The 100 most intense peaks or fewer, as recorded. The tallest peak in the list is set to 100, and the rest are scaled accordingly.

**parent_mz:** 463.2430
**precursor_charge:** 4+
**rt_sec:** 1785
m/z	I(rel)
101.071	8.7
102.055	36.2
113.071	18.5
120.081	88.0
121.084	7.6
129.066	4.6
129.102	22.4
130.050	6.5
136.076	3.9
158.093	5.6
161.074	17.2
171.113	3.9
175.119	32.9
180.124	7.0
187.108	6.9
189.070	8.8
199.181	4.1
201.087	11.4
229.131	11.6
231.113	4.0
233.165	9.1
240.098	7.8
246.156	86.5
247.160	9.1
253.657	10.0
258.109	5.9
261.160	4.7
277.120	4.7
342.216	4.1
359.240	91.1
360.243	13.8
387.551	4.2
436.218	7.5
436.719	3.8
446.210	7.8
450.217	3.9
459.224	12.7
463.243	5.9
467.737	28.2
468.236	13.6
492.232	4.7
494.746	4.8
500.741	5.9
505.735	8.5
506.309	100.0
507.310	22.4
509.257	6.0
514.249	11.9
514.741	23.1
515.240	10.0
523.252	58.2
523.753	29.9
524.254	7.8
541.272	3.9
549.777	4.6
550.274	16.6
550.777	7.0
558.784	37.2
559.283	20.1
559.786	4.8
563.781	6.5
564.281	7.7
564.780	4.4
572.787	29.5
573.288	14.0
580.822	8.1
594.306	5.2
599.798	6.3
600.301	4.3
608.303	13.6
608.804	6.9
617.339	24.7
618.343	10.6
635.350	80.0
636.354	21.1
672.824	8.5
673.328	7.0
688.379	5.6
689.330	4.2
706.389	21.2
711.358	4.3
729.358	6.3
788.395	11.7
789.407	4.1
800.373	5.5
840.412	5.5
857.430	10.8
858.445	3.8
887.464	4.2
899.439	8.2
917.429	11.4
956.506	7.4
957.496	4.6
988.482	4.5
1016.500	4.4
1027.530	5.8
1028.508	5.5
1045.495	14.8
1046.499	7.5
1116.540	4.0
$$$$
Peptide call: GMKEKDVEQVAEFIAR [firm]
Calculated monoisotopic mass: 1848.9404 Da | Error: +1.4 ppm | Share of listed intensity explained: 76% | Bonds covered: 12 of 15 | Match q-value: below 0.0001 | Protein: Serine hydroxymethyltransferase (glyA, B2UM06)
Assignments:
101.071: imm Q
102.055: imm E
120.081: imm F
121.084: imm F M+1
158.093: y1-17
161.074: a2
171.113: internal VA
175.119: y1
180.124: y3^2+
189.070: b2
201.087: internal AE
229.131: y2-17
233.165: internal FI-28
240.098: internal EQ-18
246.156: y2
247.160: y2 M+1
253.657: y4^2+
258.109: internal EQ
261.160: internal FI
277.120: internal EF
342.216: y3-17
359.240: y3
360.243: y3 M+1
446.210: b4
450.217: b8-18^2+
459.224: b8^2+
463.243: precursor^4+
506.309: y4
507.310: y4 M+1
514.249: b9-18^2+
514.741: b9-17^2+
515.240: b9-17^2+ M+1
523.252: b9^2+
523.753: b9^2+ M+1
524.254: b9^2+ M+2
563.781: b10-18^2+
564.281: b10-17^2+
564.780: b10-17^2+ M+1
572.787: b10^2+
573.288: b10^2+ M+1
599.798: b11-17^2+
600.301: b11-17^2+ M+1
608.303: b11^2+
608.804: b11^2+ M+1
617.339: y5-18
618.343: y5-18 M+1
635.350: y5
636.354: y5 M+1
672.824: b12^2+
673.328: b12^2+ M+1
688.379: y6-18
689.330: b6
706.389: y6
788.395: b7
899.439: b8-18
917.429: b8
1045.495: b9
1046.499: b9 M+1

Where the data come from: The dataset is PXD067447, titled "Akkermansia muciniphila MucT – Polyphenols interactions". organism=Akkermansia muciniphila ATCC BAA-835. Conditions of this sample: strain: MucT (ATCC BAA-835); material: cells; medium: basal medium; treatment: vehicle control; time: 21 h. The peptides result from digestion with trypsin. Instrument: Orbitrap Exploris 480 (fragmentation by HCD).